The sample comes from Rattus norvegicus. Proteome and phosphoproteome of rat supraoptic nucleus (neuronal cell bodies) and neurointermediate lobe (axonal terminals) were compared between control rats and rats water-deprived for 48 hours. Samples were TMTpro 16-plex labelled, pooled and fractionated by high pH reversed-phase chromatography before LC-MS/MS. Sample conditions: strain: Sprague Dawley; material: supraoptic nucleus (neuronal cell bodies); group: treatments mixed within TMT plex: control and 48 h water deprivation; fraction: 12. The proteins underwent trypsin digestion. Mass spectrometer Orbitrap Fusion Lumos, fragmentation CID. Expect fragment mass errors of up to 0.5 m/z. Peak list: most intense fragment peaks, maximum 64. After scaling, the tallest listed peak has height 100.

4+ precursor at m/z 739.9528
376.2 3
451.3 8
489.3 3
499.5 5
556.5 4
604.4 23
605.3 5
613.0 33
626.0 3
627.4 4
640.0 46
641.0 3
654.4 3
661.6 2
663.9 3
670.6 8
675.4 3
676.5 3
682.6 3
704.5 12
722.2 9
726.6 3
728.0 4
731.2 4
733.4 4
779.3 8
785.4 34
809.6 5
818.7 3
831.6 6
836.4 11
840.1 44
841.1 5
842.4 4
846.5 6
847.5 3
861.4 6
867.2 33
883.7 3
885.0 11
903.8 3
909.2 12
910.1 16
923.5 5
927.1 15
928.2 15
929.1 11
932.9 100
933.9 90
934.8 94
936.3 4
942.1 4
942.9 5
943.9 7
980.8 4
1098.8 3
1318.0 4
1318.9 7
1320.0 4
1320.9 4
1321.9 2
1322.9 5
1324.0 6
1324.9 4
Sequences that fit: {"[TMTpro]-ALDEIK[TMTpro]PLEDLNNK[TMTpro]K[TMTpro]": "high, 99%"}
PTMs: a TMTpro tag on the N-terminus, a TMTpro tag on K6, a TMTpro tag on K14 and a TMTpro tag on K15
Formula: C108[13C]28H230N24[15N]8O38
Calculated monoisotopic mass: 2955.7751 Da
Bond coverage: 11 of 14
Fragment ions: b1 376.2, y1 451.3, b2 489.3, b3 604.4, b3 iso1 605.3, y5^2+ 613.0, b6^2+ 640.0, y6^2+ 670.6, y10^3+ 704.5, b4 733.4, y12-H2O^3+ 779.3, y12^3+ 785.4, b9^2+ 809.6, b14^3+ 836.4, y9^2+ 840.1, b5 846.5, b5 iso1 847.5, b10^2+ 867.2, y2 883.7, b11^2+ 923.5